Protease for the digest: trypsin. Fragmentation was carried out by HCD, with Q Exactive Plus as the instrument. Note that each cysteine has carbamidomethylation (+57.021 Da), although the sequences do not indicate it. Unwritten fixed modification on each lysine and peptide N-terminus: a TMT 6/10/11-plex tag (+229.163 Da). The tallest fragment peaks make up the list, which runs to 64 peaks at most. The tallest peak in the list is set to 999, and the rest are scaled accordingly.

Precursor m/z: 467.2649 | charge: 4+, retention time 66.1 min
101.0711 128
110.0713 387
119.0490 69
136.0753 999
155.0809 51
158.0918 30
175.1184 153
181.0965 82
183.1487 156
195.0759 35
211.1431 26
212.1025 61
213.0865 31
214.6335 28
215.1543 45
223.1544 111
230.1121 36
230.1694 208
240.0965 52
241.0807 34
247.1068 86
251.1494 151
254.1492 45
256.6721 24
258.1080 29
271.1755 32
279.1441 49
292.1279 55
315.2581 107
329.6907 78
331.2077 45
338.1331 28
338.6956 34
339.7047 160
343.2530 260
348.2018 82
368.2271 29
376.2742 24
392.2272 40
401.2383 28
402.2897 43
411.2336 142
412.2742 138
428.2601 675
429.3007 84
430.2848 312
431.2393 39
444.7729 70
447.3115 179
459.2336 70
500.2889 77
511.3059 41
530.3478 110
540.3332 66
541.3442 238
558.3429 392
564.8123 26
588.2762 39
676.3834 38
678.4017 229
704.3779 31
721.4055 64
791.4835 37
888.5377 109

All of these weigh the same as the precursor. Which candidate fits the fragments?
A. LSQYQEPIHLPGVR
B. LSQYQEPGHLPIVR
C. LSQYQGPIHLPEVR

A, peptide LSQYQEPIHLPGVR. b and y ions matched to peaks: 15 for A, 8 for B and 6 for C.

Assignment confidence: secure, 99%
Identified fragments:
m/z 101.0711: immonium Q
m/z 110.0713: immonium H
m/z 136.0753: immonium Y
m/z 155.0809: int PG
m/z 158.0918: y1-17
m/z 175.1184: y1
m/z 183.1487: int PI-28
m/z 211.1431: int PI
m/z 214.6335: y4^2
m/z 223.1544: int IH-28
m/z 230.1121: int QE-28
m/z 230.1694: intact tag
m/z 240.0965: int QE-18
m/z 251.1494: int IH
m/z 254.1492: int PGV
m/z 258.1080: int QE
m/z 271.1755: y5^2
m/z 292.1279: int QY
m/z 315.2581: a1
m/z 331.2077: y3
m/z 339.7047: y6^2
m/z 343.2530: b1
m/z 348.2018: int PIH
m/z 402.2897: a2
m/z 411.2336: y4-17
m/z 412.2742: b2-18
m/z 428.2601: y4
m/z 430.2848: b2
m/z 444.7729: y8^2
m/z 500.2889: y9-18^2
m/z 530.3478: a3
m/z 540.3332: b3-18
m/z 541.3442: y5
m/z 558.3429: b3
m/z 564.8123: y10-17^2
m/z 678.4017: y6
m/z 704.3779: b4-17
m/z 721.4055: b4
m/z 791.4835: y7
m/z 888.5377: y8